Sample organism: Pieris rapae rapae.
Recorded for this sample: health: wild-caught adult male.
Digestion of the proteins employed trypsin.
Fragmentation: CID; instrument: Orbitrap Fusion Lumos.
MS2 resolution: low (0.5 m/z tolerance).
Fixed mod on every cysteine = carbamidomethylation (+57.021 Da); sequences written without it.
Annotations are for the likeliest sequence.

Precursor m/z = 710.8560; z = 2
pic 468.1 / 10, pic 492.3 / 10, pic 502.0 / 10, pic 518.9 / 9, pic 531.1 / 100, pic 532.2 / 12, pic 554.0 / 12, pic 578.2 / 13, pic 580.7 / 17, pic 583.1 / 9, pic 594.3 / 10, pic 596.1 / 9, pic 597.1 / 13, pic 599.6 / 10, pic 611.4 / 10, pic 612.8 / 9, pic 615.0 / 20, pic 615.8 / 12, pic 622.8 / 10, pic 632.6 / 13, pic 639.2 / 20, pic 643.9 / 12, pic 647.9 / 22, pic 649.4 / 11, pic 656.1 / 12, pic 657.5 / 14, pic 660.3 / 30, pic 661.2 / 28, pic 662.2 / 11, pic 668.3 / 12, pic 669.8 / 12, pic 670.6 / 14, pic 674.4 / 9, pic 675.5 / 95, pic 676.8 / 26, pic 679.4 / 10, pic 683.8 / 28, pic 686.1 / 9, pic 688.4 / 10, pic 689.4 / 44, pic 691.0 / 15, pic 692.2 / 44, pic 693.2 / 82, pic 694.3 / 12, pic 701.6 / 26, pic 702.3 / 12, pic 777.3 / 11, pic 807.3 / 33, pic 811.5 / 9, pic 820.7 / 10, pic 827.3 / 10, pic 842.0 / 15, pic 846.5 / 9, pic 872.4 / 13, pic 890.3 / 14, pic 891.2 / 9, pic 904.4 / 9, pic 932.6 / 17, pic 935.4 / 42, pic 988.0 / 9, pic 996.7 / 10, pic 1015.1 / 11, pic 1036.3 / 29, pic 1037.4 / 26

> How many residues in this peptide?
It has 13 residues.

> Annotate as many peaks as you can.
  531.1 y5
  935.4 y8
  807.3 y7
  660.3 y6
  1036.3 y9
  890.3 b8
  532.2 y5 isotope
  468.1 b5-H2O or y8++
  891.2 b8 isotope

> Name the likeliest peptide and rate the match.
ELAATQFEPTSAR, 99%

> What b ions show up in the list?
b8.